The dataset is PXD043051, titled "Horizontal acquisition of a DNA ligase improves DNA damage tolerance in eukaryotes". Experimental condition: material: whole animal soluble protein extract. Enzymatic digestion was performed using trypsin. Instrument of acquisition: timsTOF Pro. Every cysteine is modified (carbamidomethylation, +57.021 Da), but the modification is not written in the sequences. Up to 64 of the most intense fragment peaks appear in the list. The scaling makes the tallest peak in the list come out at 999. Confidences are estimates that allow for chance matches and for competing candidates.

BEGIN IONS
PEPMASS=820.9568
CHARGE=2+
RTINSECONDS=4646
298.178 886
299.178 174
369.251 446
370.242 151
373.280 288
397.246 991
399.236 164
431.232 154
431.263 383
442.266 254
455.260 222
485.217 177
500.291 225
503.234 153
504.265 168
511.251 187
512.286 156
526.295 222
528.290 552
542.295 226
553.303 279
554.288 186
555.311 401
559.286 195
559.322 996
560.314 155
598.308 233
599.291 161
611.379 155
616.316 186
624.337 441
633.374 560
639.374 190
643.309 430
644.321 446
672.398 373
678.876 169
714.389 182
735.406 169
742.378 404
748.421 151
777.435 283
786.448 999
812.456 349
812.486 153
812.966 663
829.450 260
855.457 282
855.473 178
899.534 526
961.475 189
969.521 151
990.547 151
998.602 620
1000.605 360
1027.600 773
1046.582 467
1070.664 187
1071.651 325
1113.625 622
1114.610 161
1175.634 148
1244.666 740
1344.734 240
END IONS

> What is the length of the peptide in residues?
15 residues in total.

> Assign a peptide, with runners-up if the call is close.
1. SPLVMDVLNIQGVQK | 99%

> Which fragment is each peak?
786.448 -> y7+, 559.322 -> y5+, 397.246 -> b4+, 298.178 -> b3+, 1244.666 -> y11+, 1113.625 -> y10+, 998.602 -> y9+, 528.290 -> b5+, 899.534 -> y8+, 369.251 -> a4+, 643.309 -> b6+, 742.378 -> b7+, 431.263 -> y4+, 672.398 -> y6+, 812.456 -> prec-NH3++, 777.435 -> y14++, 855.457 -> b8+, 542.295 -> y5-NH3+, 500.291 -> a5+, 714.389 -> a7+, 969.521 -> b9+

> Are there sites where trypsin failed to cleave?
There are none.

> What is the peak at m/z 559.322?
The peak at m/z 559.322 is the ion y5+, which here means the last 5 residues (QGVQK), charge 1+.

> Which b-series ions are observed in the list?
b3, b4, b5, b6, b7, b8 and b9.

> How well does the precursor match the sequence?
Calculated m/z: 820.9556; error: +1.4 ppm.